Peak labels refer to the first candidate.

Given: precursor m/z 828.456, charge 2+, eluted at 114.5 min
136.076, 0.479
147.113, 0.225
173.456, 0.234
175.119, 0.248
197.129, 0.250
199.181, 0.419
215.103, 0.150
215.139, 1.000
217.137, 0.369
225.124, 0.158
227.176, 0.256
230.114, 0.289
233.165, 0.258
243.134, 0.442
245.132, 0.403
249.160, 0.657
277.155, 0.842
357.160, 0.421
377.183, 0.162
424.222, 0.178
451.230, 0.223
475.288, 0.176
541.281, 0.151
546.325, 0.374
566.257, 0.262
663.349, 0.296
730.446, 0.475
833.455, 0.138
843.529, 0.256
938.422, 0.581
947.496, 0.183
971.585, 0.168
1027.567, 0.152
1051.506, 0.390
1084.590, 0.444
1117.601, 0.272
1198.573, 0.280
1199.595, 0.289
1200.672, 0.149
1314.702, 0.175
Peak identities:
147.113	y1
215.139	a2
225.124	b2-H2O
243.134	b2
357.160	int. PMQ
541.281	int. PMQIA
546.325	y5
730.446	y7
843.529	y8
971.585	y9
1314.702	y12
Potential peptides: {"EIVDPMQIAISQAIK": "very high"}
Modified residues: none | Formula: C73H126N18O23S | Calculated mass: 1654.8964 Da | Matched intensity: 30% | Protein: Uncharacterized protein (HMPREF0397_1329, D5RDP4) | Position in protein: 221-235 | Stretches of unproven order: E1-I2, D4-M6, A9-I10, S11-I14
Likely interfering peptide: IYFIGINGIGMSGLAK (2+, m/z 827.46): b2 277.155, b3 424.222, y5 475.288, y7 663.349, y9 833.455, y10 947.496, y12 1117.601

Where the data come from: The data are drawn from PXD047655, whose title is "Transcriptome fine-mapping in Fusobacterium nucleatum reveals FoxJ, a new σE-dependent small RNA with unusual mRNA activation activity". The analysed material came from Fusobacterium nucleatum subsp. nucleatum ATCC 23726. Recorded for this sample: strain: ATCC 23726; material: cells; genome: NZ_CP028109.1. The digestion used trypsin. The instrument in this experiment was Orbitrap Fusion; ions were fragmented by HCD.